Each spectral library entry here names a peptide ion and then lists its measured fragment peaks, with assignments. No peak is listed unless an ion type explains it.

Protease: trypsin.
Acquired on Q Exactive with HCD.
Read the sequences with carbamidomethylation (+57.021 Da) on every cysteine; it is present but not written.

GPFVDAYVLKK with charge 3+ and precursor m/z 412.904
86.096	18	imm. L/I
88.039	3	imm. D
120.080	100	imm. F
127.086	56	a2+
129.102	47	y1-H2O+
130.086	7	y1-NH3+
136.075	60	imm. Y
147.112	14	y1+
155.081	31	b2+
159.076	3	DA-CO internal
187.071	2	DA internal
187.107	4	VD-CO internal
215.101	6	VD internal
217.133	7	PF-CO internal
219.148	38	FV-CO internal
235.107	3	AY internal
235.143	3	YV-CO internal
242.185	15	LK internal
244.183	3	y4++
245.128	6	PF internal
247.143	6	FV internal
257.196	4	y2-H2O+
263.138	3	YV internal
275.206	18	y2+
286.140	2	VDA internal
302.149	6	b3+
325.714	2	y5++
334.175	3	AYV internal
344.195	3	PFV internal
350.133	10	DAY internal
362.170	5	FVD internal
388.290	19	y3+
393.896	3	y10+++
418.746	2	y7++
449.200	10	VDAY internal
468.279	4	y8++
487.358	20	y4+
516.242	2	b5+
530.261	7	PFVDA internal
541.816	2	y9++
650.420	8	y5+
721.458	9	y6+
836.484	28	y7+
935.549	5	y8+
Chance of being right: 99%

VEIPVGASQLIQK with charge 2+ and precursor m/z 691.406
101.071	3	imm. Q
129.102	6	y1-H2O+
147.113	6	y1+
169.134	31	PV-CO internal
197.129	20	PV internal
201.123	24	a2+
211.142	4	IP internal
229.118	100	b2+
254.149	7	PVG internal
257.160	3	y2-H2O+
258.144	5	y2-NH3+
275.171	7	y2+
325.188	10	PVGA internal
329.182	3	SQL internal
342.202	7	b3+
388.255	7	y3+
412.217	3	PVGAS internal
501.337	4	y4+
520.808	40	y10++
716.429	6	y6+
787.462	5	y7+
844.486	47	y8+
943.557	13	y9+
1040.607	65	y10+
1153.695	3	y11+
1154.689	4	y11+ M+1
Chance of being right: 99%